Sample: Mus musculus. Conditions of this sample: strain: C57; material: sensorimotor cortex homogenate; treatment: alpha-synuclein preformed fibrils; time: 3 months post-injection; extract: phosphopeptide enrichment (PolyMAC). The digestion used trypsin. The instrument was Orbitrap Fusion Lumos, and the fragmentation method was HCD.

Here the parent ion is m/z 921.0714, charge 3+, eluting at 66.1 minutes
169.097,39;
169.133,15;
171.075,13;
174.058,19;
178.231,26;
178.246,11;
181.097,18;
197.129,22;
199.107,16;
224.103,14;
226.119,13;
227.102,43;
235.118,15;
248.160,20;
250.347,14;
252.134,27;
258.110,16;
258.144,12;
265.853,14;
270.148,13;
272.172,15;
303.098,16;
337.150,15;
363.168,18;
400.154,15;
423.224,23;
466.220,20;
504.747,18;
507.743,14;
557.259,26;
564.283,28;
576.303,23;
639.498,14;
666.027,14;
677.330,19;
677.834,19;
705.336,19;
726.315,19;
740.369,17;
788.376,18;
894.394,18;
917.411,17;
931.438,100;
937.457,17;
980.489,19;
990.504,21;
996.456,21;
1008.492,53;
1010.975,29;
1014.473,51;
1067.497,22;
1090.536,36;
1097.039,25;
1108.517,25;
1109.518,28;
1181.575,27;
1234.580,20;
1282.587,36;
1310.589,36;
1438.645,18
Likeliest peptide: (ac)-MEPATAPRPDMAPELT(ph)PEEEQATK, fairly confident, 90%
Modified residues: acetylation on the N-terminus and phosphorylation on T16
Calculated mass: 2760.2024 Da
Error: -3.6 ppm
Matched intensity: 41%
Residues the ladder does not order: A4-D10, M11-A12, P13-T16, P17-E18, E20-A22, T23-K24
Labelled peaks: 174.058 b1, 248.160 y2, 303.098 b2, 400.154 b3, 466.220 y8++, 507.743 y9-H3PO4++, 564.283 y10-H3PO4++, 576.303 y5, 677.330 y12-H3PO4++, 677.834 y12-H3PO4++ isotope, 705.336 y6, 726.315 y12++, 931.438 y8, 1010.975 y18-H3PO4++, 1014.473 y9-H3PO4, 1097.039 y20-H3PO4++, 1108.517 b10, 1109.518 b10 isotope, 1282.587 a12, 1310.589 b12